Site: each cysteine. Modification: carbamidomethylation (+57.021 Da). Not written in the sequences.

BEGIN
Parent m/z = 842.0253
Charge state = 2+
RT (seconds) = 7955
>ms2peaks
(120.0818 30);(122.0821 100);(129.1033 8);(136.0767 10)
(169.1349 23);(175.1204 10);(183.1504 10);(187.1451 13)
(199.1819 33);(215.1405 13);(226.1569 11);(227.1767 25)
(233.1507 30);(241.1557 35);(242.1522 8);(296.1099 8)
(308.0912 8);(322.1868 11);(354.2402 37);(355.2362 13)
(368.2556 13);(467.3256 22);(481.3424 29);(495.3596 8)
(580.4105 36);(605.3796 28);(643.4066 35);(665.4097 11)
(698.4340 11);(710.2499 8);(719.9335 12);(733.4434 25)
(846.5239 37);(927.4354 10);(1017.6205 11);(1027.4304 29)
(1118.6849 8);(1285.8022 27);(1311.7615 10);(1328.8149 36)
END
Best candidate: LLQPLTK[+43.0058]LQALVFR (confidence 90%)
PTMs: carbamylation on K7 | Molecular formula: C79H135N21O19 | Explained intensity: 33% | Measured neutral mass: 1682.036 Da | Residues the ladder does not order: P4-L5, A10-V12
Ions assigned: F immonium 120.08, y1 175.12, a2 199.18, b2 227.18, y2 322.19, b3 355.24, y5 605.38, y12-H2O++ 719.93, y6 733.44, y7 846.52, y8 1017.62, y9 1118.68, y11 1328.81

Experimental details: Species listed for the study: Ixodes scapularis and Oryctolagus cuniculus. The sample: extract: urea protein extract, trypsin digest. For digestion, trypsin was used. Acquisition was done on Q Exactive HF.